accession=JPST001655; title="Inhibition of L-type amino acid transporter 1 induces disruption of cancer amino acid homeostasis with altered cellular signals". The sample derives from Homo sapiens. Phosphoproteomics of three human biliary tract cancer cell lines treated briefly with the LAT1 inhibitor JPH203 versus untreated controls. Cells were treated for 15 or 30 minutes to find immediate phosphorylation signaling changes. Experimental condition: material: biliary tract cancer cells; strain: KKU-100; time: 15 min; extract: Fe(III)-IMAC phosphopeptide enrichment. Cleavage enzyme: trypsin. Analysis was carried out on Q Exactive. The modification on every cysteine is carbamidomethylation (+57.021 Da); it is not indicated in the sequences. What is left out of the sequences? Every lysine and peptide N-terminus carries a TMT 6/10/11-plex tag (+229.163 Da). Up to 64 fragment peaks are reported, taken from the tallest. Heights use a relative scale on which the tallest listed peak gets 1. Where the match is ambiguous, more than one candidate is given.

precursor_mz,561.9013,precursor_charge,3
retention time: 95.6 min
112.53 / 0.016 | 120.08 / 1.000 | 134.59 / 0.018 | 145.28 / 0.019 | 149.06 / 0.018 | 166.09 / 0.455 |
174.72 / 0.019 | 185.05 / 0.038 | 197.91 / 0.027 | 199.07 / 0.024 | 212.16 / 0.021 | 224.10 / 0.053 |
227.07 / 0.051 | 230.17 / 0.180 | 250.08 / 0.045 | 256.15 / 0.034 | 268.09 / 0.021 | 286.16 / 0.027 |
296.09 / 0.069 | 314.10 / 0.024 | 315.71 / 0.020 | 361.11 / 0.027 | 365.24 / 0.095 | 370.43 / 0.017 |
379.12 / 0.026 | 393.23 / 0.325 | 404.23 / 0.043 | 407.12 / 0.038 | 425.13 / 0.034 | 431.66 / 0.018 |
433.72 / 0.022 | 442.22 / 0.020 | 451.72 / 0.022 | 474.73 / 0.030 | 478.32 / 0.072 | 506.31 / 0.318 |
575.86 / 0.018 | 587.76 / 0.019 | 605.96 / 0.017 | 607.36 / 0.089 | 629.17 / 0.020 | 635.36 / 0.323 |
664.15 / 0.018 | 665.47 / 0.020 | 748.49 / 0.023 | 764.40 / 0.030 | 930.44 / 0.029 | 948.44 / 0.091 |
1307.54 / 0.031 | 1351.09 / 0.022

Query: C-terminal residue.
Phenylalanine (F)

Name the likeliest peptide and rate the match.
YLEES[+79.9663]DEDDLF
Confidence: 99%

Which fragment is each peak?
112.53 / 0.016 ? | 120.08 / 1.000 immonium F | 134.59 / 0.018 ? | 145.28 / 0.019 ? | 149.06 / 0.018 ? | 166.09 / 0.455 y1+ |
174.72 / 0.019 ? | 185.05 / 0.038 ? | 197.91 / 0.027 ? | 199.07 / 0.024 ? | 212.16 / 0.021 ? | 224.10 / 0.053 ? |
227.07 / 0.051 ? | 230.17 / 0.180 cleaved tag | 250.08 / 0.045 ? | 256.15 / 0.034 ? | 268.09 / 0.021 ? | 286.16 / 0.027 ? |
296.09 / 0.069 ? | 314.10 / 0.024 ? | 315.71 / 0.020 ? | 361.11 / 0.027 ? | 365.24 / 0.095 a1+ | 370.43 / 0.017 ? |
379.12 / 0.026 ? | 393.23 / 0.325 b1+ | 404.23 / 0.043 ? | 407.12 / 0.038 ? | 425.13 / 0.034 ? | 431.66 / 0.018 ? |
433.72 / 0.022 ? | 442.22 / 0.020 ? | 451.72 / 0.022 ? | 474.73 / 0.030 ? | 478.32 / 0.072 a2+ | 506.31 / 0.318 b2+ |
575.86 / 0.018 ? | 587.76 / 0.019 ? | 605.96 / 0.017 ? | 607.36 / 0.089 a3+ | 629.17 / 0.020 ? | 635.36 / 0.323 b3+ |
664.15 / 0.018 ? | 665.47 / 0.020 ? | 748.49 / 0.023 ? | 764.40 / 0.030 b4+ | 930.44 / 0.029 ? | 948.44 / 0.091 b6-H3PO4+ |
1307.54 / 0.031 b9-H3PO4+ | 1351.09 / 0.022 ?